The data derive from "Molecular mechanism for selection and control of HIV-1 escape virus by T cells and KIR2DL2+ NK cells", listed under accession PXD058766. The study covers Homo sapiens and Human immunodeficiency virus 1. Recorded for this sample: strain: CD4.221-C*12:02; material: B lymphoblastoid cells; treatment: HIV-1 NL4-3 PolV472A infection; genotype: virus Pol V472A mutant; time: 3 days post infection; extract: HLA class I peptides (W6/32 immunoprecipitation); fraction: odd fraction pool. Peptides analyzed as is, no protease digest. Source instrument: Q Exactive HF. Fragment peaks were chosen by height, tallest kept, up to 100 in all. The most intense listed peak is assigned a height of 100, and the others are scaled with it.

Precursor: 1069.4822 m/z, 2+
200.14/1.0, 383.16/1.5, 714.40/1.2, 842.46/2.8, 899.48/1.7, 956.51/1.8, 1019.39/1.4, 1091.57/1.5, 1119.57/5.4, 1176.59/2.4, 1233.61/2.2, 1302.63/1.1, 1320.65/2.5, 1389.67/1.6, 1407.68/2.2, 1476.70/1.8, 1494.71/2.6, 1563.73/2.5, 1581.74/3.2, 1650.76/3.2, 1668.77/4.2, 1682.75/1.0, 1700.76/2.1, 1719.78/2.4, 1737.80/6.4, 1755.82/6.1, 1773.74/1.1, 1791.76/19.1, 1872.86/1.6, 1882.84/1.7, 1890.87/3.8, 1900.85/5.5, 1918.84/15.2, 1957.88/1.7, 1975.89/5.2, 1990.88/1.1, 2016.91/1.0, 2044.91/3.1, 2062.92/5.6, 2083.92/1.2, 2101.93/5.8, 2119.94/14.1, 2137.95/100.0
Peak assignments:
y4 383.16
y12 1019.39
y19 1791.76
y21 +AK 1990.88
b6 714.40
b7 +Q 842.46
b8 +G 899.48
b9 +G 956.51
b10 +Y 1119.57
b11 +G 1176.59
b12 +G 1233.61
b13 +S 1320.65
b14 +S 1407.68
b15 +S 1494.71
b16 +S 1581.74
b17 +S 1668.77
b20 +SYG 1975.89
b21 +S 2062.92
y19-H2O 1773.74
b13-H2O 1302.63
b14-H2O 1389.67
b15-H2O 1476.70
b16-H2O 1563.73
b17-H2O 1650.76
b18-H2O 1737.80
b19-H2O 1900.85
b20-H2O 1957.88
b21-H2O 2044.91
a10 1091.57
precursor 2137.95
internal-AK 200.14
Candidates:
1) FAKPRNQGGYGGSSSSSSYGSG [high, 99%]
Chemical formula: C89H132N28O34
Mass error: +1.8 ppm
Share of listed intensity explained: 78%
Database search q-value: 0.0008
Order not shown by the fragments: A2-K3, P4-N6, Y19-G20